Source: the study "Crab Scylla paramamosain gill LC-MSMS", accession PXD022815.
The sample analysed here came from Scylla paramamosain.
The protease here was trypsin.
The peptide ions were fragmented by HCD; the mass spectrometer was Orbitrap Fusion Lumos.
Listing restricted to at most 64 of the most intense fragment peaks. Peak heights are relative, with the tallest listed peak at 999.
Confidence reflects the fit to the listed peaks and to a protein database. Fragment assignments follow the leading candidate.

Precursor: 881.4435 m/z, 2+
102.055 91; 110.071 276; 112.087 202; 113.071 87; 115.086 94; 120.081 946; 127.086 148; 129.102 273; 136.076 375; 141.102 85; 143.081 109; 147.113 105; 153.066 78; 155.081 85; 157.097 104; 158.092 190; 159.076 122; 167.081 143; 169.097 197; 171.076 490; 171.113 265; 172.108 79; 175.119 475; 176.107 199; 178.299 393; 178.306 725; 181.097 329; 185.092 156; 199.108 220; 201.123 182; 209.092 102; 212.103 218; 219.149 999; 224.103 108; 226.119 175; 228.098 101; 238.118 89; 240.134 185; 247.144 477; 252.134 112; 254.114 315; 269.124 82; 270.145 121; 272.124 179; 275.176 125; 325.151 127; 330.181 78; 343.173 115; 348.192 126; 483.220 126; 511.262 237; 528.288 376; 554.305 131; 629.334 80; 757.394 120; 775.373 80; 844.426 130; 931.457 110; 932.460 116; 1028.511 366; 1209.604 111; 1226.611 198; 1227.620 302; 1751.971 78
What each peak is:
y1: 175.12
y6: 528.29
y7: 629.33
y9: 757.39
y10: 844.43
y11: 931.46
y12: 1028.51
y14: 1226.61
b2: 247.14
b3: 348.19
y1-NH3: 158.09
y4-NH3: 343.17
y6-NH3: 511.26
b3-H2O: 330.18
a2: 219.15
internal PAA: 240.13
internal TPA-H2O: 252.13
internal PSS-H2O: 254.11
internal TPA: 270.15
internal PSS: 272.12
imm R-NH3: 112.09
imm F: 120.08
y11 13C: 932.46
Putative peptide: FVTSTPTPSSAGTPAAGGR (0.99)
PTMs: none
Calculated monoisotopic mass: 1760.8693 Da
Error: +1.8 ppm
Bonds covered: 10 of 18
Neutral mass: 1760.872 Da
Residues the ladder does not order: F1-V2, S4-T5, P6-T7, A11-G12, P14-G18